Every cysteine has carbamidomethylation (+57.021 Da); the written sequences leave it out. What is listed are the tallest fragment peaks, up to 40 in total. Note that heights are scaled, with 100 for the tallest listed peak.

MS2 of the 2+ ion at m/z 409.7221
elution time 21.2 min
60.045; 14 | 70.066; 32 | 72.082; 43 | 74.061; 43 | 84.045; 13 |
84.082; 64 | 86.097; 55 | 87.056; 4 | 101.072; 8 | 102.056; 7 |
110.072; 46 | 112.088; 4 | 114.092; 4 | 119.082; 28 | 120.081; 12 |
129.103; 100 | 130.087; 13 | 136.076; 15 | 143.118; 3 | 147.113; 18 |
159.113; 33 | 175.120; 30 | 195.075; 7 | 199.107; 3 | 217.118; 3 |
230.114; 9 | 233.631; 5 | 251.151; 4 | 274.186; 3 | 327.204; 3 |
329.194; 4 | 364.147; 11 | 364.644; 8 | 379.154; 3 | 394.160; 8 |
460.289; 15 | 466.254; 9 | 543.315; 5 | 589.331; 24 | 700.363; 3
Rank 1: TQESVVR, 0.95
Modifications: none | Calculated monoisotopic mass: 817.4294 Da | Explained intensity: 30% | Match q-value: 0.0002 | Residues whose order the peaks leave open: T1-Q2, S4-V5
Assignments:
60.045; 14 Imm-S | 70.066; 32 ? | 72.082; 43 Imm-V | 74.061; 43 a1 | 84.045; 13 Imm-E-H2O |
84.082; 64 ? | 86.097; 55 ? | 87.056; 4 ? | 101.072; 8 Imm-Q | 102.056; 7 Imm-E |
110.072; 46 ? | 112.088; 4 Imm-R-NH3 | 114.092; 4 ? | 119.082; 28 ? | 120.081; 12 ? |
129.103; 100 ? | 130.087; 13 ? | 136.076; 15 ? | 143.118; 3 ? | 147.113; 18 ? |
159.113; 33 ? | 175.120; 30 y1 | 195.075; 7 ? | 199.107; 3 ? | 217.118; 3 ? |
230.114; 9 b2 | 233.631; 5 ? | 251.151; 4 ? | 274.186; 3 y2 | 327.204; 3 ? |
329.194; 4 ? | 364.147; 11 ? | 364.644; 8 ? | 379.154; 3 ? | 394.160; 8 ? |
460.289; 15 y4 | 466.254; 9 ? | 543.315; 5 ? | 589.331; 24 y5 | 700.363; 3 y6-NH3

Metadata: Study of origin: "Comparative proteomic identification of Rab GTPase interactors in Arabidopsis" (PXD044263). Species: Arabidopsis thaliana. Experimental condition: strain: Col-0; material: roots; treatment: naphthyl acetic acid; dose: 5 µM; time: 3 days after treatment (17 days growth); medium: 0.3x Murashige and Skoog, 1% sucrose, liquid; extract: anti-GFP co-immunoprecipitation of crosslinked microsomes. Proteins were digested with trypsin. The instrument in this experiment was Q Exactive.